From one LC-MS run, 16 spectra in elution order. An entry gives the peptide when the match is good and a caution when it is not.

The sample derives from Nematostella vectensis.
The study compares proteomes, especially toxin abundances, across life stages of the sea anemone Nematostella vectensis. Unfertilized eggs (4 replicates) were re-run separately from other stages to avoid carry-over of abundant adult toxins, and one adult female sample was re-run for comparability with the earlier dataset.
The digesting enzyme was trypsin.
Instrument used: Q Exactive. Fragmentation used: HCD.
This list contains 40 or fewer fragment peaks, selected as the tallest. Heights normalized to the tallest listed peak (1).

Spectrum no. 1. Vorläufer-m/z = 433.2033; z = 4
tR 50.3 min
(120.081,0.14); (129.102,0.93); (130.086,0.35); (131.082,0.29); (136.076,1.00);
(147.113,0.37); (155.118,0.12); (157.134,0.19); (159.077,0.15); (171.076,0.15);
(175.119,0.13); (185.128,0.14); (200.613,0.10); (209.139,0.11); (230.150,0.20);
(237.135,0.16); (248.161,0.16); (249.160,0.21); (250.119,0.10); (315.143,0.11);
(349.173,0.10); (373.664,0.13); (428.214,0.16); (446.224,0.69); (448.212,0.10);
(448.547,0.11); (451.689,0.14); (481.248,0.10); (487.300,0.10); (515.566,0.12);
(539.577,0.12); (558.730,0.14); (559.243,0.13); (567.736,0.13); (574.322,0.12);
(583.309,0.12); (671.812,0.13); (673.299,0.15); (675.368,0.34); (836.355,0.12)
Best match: LASDYRDHGMTAYTK picked at isotope +1
Chance of being right: 0.60
Next best: anything else (confidence 0.40)
Matched peaks: 129.102 = y1-H2O, 130.086 = y1-NH3, 136.076 = immonium Y, 147.113 = y1, 157.134 = a2, 185.128 = b2, 230.150 = y2-H2O, 248.161 = y2, 448.212 = y11(3+), 448.547 = y11(3+) isotope, 515.566 = y13(3+), 583.309 = y5, 671.812 = y11(2+)

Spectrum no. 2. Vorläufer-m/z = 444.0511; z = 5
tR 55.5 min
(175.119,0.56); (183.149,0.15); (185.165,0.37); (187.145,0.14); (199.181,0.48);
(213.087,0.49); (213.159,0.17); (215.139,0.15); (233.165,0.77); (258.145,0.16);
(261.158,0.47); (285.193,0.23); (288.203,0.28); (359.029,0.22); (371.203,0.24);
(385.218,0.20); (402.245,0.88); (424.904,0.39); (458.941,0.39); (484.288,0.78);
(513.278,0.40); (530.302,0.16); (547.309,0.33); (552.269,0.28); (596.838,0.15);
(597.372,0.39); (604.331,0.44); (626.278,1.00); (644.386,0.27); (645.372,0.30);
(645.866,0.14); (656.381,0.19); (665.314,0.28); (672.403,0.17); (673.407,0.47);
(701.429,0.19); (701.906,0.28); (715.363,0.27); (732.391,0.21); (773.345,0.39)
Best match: LKHVETLEKNPLPDAQNIR picked at isotope +1
Chance of being right: 0.90
Modified residues: none
Matched peaks: 175.119 = y1, 288.203 = y2, 385.218 = y3-NH3, 402.245 = y3, 513.278 = y4-NH3, 530.302 = y4, 596.838 = b10(2+), 701.906 = b12(2+)

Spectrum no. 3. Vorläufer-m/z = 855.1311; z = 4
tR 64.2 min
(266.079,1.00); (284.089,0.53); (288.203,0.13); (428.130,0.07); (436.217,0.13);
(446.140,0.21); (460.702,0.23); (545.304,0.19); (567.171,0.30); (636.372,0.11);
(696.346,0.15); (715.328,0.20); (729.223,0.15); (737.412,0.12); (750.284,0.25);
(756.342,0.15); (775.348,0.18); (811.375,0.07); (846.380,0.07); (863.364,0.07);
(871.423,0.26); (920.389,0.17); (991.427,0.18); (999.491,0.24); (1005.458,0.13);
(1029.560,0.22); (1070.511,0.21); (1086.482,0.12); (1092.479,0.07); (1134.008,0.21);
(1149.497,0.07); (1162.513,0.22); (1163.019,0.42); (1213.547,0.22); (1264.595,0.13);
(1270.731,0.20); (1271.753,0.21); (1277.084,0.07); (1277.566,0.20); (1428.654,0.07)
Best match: HTSYTC[Carbamidomethyl]IGATGPC[Carbamidomethyl]C[Carbamidomethyl]ATLHYGHAGAPNDQEIR picked at isotope +2
Chance of being right: 0.90
Modified residues: carbamidomethylation on C6, carbamidomethylation on C13 and carbamidomethylation on C14
Matched peaks: 288.203 = y2, 436.217 = y7(2+), 460.702 = b8(2+), 545.304 = y4, 750.284 = b6, 756.342 = y20(3+), 775.348 = y21(3+), 863.364 = b7, 871.423 = y7, 920.389 = b8, 991.427 = b9, 999.491 = y9, 1005.458 = y18(2+), 1070.511 = y10, 1092.479 = b10, 1134.008 = y20(2+), 1149.497 = b11, 1162.513 = y21(2+), 1163.019 = y21(2+) isotope, 1264.595 = y12, 1277.084 = y24(2+)

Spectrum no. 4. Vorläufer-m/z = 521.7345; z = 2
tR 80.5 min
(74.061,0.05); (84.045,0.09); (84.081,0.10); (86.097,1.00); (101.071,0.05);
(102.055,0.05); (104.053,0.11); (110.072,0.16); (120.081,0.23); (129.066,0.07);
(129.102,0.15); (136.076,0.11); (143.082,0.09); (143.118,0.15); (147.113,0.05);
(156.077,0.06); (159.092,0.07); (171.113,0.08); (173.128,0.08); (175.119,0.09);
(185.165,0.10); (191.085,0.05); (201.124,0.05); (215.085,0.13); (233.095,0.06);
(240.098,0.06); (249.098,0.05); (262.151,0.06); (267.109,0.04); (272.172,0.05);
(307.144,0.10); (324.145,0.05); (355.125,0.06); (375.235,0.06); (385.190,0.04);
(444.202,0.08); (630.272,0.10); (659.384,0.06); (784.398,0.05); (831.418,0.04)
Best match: C[Pyro-carbamidomethyl]VGIWHC[Carbamidomethyl]K
Chance of being right: 0.60
Next best: anything else (confidence 0.40)
Matched peaks: 84.081 = immonium K-NH3, 86.097 = immonium L/I, 110.072 = immonium H, 129.102 = y1-H2O, 143.118 = int. GI-CO, 147.113 = y1, 159.092 = immonium W, 171.113 = int. GI, 215.085 = a2, 307.144 = y2, 324.145 = int. WH, 444.202 = y3, 630.272 = y4

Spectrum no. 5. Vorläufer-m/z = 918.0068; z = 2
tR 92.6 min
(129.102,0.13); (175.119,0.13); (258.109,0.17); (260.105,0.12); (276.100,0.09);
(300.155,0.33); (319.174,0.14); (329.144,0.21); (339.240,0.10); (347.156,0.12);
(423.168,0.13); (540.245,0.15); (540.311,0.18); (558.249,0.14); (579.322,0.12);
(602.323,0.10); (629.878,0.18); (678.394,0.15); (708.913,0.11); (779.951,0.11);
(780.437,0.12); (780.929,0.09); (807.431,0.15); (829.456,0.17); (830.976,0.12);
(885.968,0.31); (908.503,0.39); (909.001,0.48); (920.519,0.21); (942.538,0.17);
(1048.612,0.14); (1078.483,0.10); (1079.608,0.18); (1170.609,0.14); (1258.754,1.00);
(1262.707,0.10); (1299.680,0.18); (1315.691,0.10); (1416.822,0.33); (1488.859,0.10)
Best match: SSTAAGTPLKLEVFISGR picked at isotope +1
Chance of being right: 0.99
Modified residues: none
Matched peaks: 175.119 = y1, 258.109 = b3-H2O, 319.174 = y3, 329.144 = b4-H2O, 339.240 = int. PLK, 347.156 = b4, 558.249 = b7-H2O, 579.322 = y5, 629.878 = y11(2+), 678.394 = y6, 708.913 = y13(2+), 779.951 = y15(2+), 807.431 = y7, 908.503 = precursor-H2O(2+), 909.001 = precursor-NH3(2+), 920.519 = y8, 1048.612 = y9, 1258.754 = y11, 1416.822 = y13

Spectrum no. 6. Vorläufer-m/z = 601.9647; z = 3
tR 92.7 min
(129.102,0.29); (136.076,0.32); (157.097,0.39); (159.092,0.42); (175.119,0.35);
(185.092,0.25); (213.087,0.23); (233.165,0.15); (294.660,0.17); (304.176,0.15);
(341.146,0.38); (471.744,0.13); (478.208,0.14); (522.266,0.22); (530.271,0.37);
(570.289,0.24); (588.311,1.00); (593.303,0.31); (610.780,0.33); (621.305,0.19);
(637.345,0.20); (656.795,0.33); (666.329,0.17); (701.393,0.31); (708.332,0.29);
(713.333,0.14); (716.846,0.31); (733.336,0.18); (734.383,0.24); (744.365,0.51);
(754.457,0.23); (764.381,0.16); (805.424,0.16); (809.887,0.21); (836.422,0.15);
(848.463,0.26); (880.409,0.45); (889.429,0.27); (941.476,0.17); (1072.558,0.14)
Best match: SPWTC[Carbamidomethyl]VSHFLPTSQR picked at isotope +1
Chance of being right: 0.90
Modified residues: carbamidomethylation on C5
Matched peaks: 157.097 = a2, 159.092 = immonium W, 175.119 = y1, 185.092 = b2, 294.660 = y5(2+), 478.208 = b8(2+), 588.311 = y5, 666.329 = y11(2+), 701.393 = y6, 809.887 = y13(2+), 848.463 = y7, 1072.558 = y9

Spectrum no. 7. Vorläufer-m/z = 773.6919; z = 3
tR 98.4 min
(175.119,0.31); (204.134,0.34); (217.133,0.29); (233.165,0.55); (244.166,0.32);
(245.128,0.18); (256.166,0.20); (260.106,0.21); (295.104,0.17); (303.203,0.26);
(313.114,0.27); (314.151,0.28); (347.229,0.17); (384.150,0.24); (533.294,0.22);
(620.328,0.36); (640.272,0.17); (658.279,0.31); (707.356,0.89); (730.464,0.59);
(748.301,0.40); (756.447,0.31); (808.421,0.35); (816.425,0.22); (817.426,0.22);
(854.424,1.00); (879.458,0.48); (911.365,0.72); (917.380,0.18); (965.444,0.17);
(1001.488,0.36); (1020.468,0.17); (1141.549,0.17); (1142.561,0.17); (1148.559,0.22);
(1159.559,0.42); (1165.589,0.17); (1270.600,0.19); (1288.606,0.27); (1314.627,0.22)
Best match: ENSAQQMQIEGTFFSSGETVK picked at isotope +1
Chance of being right: 0.99
Modified residues: none
Matched peaks: 260.106 = int. QM, 313.114 = b3-H2O, 347.229 = y3, 384.150 = b4-H2O, 533.294 = y5, 620.328 = y6, 640.272 = b6-H2O, 658.279 = b6, 707.356 = y7, 854.424 = y8, 917.380 = b8, 1001.488 = y9, 1141.549 = y11-H2O, 1142.561 = y11-H2O isotope, 1159.559 = y11, 1270.600 = y12-H2O, 1288.606 = y12

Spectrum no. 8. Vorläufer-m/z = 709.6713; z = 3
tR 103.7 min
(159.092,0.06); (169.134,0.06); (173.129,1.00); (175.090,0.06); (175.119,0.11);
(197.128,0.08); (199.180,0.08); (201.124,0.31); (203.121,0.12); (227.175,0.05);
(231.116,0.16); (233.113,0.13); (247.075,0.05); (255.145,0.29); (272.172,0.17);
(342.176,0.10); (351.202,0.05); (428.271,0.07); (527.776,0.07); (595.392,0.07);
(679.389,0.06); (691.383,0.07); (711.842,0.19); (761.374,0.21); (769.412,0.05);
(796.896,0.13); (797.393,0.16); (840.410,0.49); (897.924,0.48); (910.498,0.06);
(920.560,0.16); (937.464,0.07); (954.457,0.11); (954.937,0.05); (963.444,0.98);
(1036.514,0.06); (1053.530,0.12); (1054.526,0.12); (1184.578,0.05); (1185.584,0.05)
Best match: SIMDSAVTQYMENVERPR picked at isotope +1
Chance of being right: 0.99
Modified residues: none
Matched peaks: 173.129 = a2, 175.119 = y1, 201.124 = b2, 247.075 = int. MD, 255.145 = y2-NH3, 272.172 = y2, 428.271 = y3, 711.842 = y11(2+), 761.374 = y12(2+), 796.896 = y13(2+), 797.393 = y13(2+) isotope, 840.410 = y14(2+), 897.924 = y15(2+), 954.937 = y16-NH3(2+), 963.444 = y16(2+)

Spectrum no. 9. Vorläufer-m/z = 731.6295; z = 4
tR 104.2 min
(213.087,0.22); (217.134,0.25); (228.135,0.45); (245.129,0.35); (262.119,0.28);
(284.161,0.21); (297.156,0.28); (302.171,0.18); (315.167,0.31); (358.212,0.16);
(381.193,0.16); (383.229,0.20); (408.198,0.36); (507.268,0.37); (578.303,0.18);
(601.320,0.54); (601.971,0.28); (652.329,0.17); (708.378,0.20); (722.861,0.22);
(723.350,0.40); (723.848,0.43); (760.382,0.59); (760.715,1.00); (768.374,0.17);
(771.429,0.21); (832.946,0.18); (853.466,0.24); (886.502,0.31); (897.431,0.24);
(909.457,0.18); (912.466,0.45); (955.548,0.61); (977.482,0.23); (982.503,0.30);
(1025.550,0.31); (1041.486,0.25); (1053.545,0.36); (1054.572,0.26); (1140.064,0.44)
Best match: LNSLTIPDIHGDAGTPVGHISYDLTSVK picked at isotope +3
Chance of being right: 0.90
Modified residues: none
Matched peaks: 228.135 = b2, 284.161 = int. SLT-H2O, 297.156 = b3-H2O, 302.171 = int. SLT, 315.167 = b3, 601.320 = y11-H2O(2+), 708.378 = y13(2+), 760.382 = y22(3+), 760.715 = y22(3+) isotope, 912.466 = y8, 977.482 = y19(2+), 1025.550 = y9, 1140.064 = y22(2+)

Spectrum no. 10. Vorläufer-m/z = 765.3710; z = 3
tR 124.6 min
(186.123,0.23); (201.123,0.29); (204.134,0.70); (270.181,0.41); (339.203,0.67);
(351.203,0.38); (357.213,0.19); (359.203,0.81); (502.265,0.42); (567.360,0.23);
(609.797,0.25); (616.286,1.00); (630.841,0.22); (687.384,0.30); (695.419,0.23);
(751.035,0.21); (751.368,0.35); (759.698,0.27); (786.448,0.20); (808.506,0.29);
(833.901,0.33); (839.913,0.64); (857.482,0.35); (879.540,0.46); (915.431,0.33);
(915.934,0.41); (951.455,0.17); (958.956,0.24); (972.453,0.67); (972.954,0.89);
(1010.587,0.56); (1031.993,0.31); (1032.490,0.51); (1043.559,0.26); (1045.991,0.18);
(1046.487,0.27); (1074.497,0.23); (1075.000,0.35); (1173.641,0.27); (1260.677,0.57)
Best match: no confident match

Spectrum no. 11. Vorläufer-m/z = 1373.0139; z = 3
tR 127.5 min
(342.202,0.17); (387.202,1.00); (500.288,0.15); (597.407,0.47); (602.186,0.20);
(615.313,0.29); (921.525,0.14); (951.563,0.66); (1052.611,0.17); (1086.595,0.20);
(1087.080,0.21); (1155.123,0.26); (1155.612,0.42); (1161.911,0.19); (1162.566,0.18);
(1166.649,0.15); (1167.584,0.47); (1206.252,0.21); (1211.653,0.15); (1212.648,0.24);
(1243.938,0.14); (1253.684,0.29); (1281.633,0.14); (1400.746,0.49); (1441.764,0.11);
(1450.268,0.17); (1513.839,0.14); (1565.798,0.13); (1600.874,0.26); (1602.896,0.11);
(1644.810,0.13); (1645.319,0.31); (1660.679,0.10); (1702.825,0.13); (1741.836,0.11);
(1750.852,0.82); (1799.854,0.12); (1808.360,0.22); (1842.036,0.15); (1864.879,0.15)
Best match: SWLLDPDC[Carbamidomethyl]NDQYSVIHSAGDKLSIFSNTPQEPILVR picked at isotope +2
Chance of being right: 0.99
Modified residues: carbamidomethylation on C8
Matched peaks: 342.202 = int. LLD, 387.202 = b3, 500.288 = b4, 597.407 = y5, 602.186 = int. PDC[Carbamidomethyl]ND, 615.313 = b5, 921.525 = y16(2+), 951.563 = y8, 1052.611 = y9, 1086.595 = y20(2+), 1155.123 = y21(2+), 1166.649 = y10, 1211.653 = y22(2+), 1253.684 = y11, 1400.746 = y12, 1441.764 = y26-NH3(2+), 1450.268 = y26(2+), 1513.839 = y13, 1600.874 = y14, 1644.810 = y29(2+), 1645.319 = y29(2+) isotope, 1741.836 = y31-H2O(2+), 1750.852 = y31(2+), 1808.360 = b32(2+), 1842.036 = y16, 1864.879 = b33(2+)

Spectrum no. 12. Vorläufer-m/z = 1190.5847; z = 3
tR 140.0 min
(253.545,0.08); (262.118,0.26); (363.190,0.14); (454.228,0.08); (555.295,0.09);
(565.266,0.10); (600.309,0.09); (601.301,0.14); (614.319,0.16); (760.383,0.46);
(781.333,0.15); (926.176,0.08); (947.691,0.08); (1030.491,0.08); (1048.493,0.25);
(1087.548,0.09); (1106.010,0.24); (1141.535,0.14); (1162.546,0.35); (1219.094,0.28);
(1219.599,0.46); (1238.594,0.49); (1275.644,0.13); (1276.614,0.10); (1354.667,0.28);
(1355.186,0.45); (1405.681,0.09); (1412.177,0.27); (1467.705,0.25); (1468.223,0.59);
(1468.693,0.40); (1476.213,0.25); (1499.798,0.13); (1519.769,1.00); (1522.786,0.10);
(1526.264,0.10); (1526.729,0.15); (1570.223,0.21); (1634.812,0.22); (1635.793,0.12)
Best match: GLFNSVQDGTLLIDC[Carbamidomethyl]STIDPALSKEISEMASEK picked at isotope +1
Chance of being right: 0.85
Next best: anything else (confidence 0.15)
Modified residues: carbamidomethylation on C15
Matched peaks: 262.118 = int. FN, 363.190 = y3, 565.266 = y5, 600.309 = b6-H2O, 601.301 = b6-NH3, 760.383 = y14(2+), 781.333 = y7, 1048.493 = y19(2+), 1106.010 = y20(2+), 1162.546 = y21(2+), 1219.094 = y22(2+), 1219.599 = y22(2+) isotope, 1238.594 = y11, 1275.644 = y23(2+), 1354.667 = y25(2+), 1405.681 = y13-NH3, 1412.177 = y26(2+), 1467.705 = y27-NH3(2+), 1476.213 = y27(2+), 1519.769 = y14, 1634.812 = y15

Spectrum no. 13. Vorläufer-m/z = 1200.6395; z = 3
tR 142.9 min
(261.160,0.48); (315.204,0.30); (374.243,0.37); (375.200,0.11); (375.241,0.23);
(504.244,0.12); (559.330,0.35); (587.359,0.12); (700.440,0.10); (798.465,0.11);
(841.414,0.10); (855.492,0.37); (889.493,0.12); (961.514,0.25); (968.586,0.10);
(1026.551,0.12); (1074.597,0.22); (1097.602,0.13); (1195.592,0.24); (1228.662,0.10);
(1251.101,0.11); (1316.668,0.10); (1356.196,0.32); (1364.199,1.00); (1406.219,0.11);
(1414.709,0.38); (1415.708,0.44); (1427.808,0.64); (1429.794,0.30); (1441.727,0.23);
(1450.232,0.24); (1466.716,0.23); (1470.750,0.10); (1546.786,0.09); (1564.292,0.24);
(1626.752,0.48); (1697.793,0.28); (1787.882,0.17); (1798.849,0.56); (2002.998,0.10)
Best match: IFLVNLATPLQSGGSVDVSVEEVFAHAMKPFPAK picked at isotope +1
Chance of being right: 0.90
Modified residues: none
Matched peaks: 261.160 = b2, 315.204 = y3, 374.243 = b3, 559.330 = y5, 587.359 = b5, 700.440 = b6, 855.492 = b8-NH3, 889.493 = y8, 1026.551 = y9, 1097.602 = y10, 1364.199 = y26(2+), 1406.219 = y27-NH3(2+), 1414.709 = y27(2+), 1441.727 = y28-NH3(2+), 1450.232 = y28(2+), 1787.882 = y16

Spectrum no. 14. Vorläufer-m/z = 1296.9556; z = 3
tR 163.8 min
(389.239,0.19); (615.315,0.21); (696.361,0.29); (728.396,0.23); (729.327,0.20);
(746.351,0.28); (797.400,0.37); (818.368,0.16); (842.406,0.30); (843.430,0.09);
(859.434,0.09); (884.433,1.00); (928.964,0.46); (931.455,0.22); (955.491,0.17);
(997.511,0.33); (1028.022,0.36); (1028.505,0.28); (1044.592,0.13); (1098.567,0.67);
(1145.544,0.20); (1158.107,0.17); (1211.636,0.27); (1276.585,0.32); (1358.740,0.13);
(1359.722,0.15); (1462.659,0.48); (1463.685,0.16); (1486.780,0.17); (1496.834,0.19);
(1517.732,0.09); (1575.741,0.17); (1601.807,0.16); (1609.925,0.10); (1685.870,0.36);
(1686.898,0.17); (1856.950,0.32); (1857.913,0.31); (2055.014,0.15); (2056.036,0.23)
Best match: NSSLMNVLLC[Carbamidomethyl]ELDENTPTPSADQFLTLSTGSYLEK picked at isotope +1
Chance of being right: 0.75
Next best: NSSLMNVLLC[Carbamidomethyl]ELDEN[Deamidated]TPTPSADQFLTLSTGSYLEK (confidence 0.15)
The 1 Da shift has two readings: isotope or deamidation.
Matched peaks (top candidate): 389.239 = y3, 696.361 = y6, 729.327 = b7-NH3, 746.351 = b7, 797.400 = y7, 842.406 = b8-NH3, 859.434 = b8, 884.433 = y8, 928.964 = y17(2+), 955.491 = b9-NH3, 997.511 = y9, 1028.022 = y19(2+), 1098.567 = y10, 1211.636 = y11, 1358.740 = y12, 1486.780 = y13, 1601.807 = y14, 1856.950 = y17, 2055.014 = y19

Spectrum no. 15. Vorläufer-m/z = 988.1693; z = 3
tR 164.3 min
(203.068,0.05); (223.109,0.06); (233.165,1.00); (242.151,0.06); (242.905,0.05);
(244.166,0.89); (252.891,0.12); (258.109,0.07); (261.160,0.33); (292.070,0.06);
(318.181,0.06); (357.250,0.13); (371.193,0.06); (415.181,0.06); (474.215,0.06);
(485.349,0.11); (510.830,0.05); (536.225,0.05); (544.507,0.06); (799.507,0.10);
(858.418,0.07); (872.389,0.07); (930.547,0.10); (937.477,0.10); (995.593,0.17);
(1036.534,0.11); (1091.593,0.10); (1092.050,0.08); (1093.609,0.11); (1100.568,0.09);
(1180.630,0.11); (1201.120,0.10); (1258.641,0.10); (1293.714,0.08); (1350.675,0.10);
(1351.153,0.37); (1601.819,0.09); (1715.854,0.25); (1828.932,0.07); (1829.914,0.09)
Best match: FLGEDSIQELIDFC[Carbamidomethyl]LSYMSNIKIPK picked at isotope +2
Chance of being right: 0.90
Next best: FLGEDSIQ[Deamidated]ELIDFC[Carbamidomethyl]LSYMSNIKIPK picked at isotope +1 (confidence 0.05)
The 1 Da shift has two readings: isotope or deamidation.
Modified residues: carbamidomethylation on C14
Matched peaks (top candidate): 203.068 = int. DS, 233.165 = a2, 242.151 = int. IQ, 244.166 = y2, 258.109 = int. QE, 261.160 = b2, 318.181 = b3, 357.250 = y3, 371.193 = int. IQE, 415.181 = int. LGED, 485.349 = y4, 799.507 = y7, 858.418 = y14(2+), 930.547 = y8, 1093.609 = y9, 1180.630 = y10, 1293.714 = y11, 1350.675 = y23(2+), 1715.854 = y14, 1828.932 = y15

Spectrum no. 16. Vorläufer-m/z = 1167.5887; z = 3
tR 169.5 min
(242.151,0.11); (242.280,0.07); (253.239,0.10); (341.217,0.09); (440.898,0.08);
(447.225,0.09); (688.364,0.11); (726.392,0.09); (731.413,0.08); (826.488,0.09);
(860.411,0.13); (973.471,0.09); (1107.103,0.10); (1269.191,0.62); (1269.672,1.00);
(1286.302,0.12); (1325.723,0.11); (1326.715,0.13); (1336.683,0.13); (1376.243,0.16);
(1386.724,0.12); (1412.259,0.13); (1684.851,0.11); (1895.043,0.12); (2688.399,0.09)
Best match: GMSQSDAATIPEVWLTSFQLLHLLGDIQQGDK picked at isotope +2
Chance of being right: 0.50
Next best: GMSQ[Deamidated]SDAATIPEVWLTSFQLLHLLGDIQQGDK picked at isotope +1 (confidence 0.05); anything else (confidence 0.45)
The 1 Da shift has two readings: isotope or deamidation.
Matched peaks (top candidate): 447.225 = y4, 688.364 = y6, 860.411 = y8, 1269.191 = y22(2+), 1325.723 = y23(2+), 1376.243 = y24(2+)